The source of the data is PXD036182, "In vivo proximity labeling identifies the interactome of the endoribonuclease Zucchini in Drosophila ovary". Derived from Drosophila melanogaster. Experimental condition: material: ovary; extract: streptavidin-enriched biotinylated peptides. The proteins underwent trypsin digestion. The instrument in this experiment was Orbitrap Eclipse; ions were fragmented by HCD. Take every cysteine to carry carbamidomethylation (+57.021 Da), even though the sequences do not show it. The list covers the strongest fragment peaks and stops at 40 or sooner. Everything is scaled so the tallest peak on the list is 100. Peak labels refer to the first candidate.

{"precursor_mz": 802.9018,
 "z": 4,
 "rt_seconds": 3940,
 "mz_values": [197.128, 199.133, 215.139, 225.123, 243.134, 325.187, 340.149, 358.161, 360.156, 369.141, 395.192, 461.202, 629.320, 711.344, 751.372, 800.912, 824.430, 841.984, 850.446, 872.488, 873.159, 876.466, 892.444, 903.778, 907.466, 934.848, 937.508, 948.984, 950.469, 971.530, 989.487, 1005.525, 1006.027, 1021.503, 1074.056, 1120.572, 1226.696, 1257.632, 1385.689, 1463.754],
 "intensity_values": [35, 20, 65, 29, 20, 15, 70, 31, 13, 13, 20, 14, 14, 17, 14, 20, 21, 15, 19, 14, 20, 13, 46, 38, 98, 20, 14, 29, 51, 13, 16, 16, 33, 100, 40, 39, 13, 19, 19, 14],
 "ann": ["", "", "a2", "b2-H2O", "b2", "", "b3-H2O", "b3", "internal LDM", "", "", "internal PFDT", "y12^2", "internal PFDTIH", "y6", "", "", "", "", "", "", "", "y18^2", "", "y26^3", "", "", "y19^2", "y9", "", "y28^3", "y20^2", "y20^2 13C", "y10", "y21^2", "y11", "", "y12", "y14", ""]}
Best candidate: ELDMPFDTIHLIGQNVGAHVAGAAAQEFTR, probable
Monoisotopic mass: 3207.5771 Da | Mass error: +0.3 ppm | Explained intensity: 70% | Backbone bonds with an ion: 13 of 29 | From protein: Vitellogenin-1 (Yp1, P02843) | Species: Drosophila melanogaster | Specificity: one end was not made by the enzyme | Residues the ladder does not order: E1-L2, P5-I9, G13-V16, G17-A18, G22-A24, A25-R30